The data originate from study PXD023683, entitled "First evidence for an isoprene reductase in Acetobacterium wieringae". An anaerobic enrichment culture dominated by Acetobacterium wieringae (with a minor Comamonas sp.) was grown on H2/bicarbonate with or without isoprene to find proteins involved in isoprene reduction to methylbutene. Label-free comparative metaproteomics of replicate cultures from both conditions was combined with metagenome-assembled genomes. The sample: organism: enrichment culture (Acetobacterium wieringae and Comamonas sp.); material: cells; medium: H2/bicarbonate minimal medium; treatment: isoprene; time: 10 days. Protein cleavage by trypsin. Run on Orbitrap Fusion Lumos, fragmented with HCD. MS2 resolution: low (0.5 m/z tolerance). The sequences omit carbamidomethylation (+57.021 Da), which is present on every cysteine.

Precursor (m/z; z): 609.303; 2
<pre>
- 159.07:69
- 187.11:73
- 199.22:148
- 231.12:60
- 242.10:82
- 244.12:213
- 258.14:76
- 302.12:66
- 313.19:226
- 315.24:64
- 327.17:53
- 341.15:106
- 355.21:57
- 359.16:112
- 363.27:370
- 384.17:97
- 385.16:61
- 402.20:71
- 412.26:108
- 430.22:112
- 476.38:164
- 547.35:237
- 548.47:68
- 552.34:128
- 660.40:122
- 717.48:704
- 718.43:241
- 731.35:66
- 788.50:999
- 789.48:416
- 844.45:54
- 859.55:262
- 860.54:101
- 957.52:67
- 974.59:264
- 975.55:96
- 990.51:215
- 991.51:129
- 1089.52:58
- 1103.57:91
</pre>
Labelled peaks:
m/z 363.27: y3+ +SEK
m/z 476.38: y4+ +I
m/z 547.35: y5+ +A
m/z 660.40: y6+ +L
m/z 717.48: y7+ +G
m/z 788.50: y8+ +A
m/z 859.55: y9+ +A
m/z 974.59: y10+ +N[Deamidated]
m/z 1089.52: y11+ +D
m/z 244.12: b3+ +AGD
m/z 359.16: b4+ +N[Deamidated]
m/z 430.22: b5+ +A
m/z 258.14: y2-H2O+
m/z 957.52: y10-NH3+
m/z 341.15: b4-H2O+
m/z 412.26: b5-H2O+
m/z 402.20: a5+
m/z 548.47: y5+ isotope
m/z 718.43: y7+ isotope
m/z 789.48: y8+ isotope
m/z 860.54: y9+ isotope
m/z 975.55: y10+ isotope
Best candidate: AGDN[Deamidated]AAGLAISEK
Certainty: 0.99
Modified residues: deamidation on N4
Elemental formula: C50H84N14O21
Monoisotopic mass: 1216.5935 Da
Intensity explained: 74%
Cleavages seen: 9 of 12
Observed mass: 1216.591 Da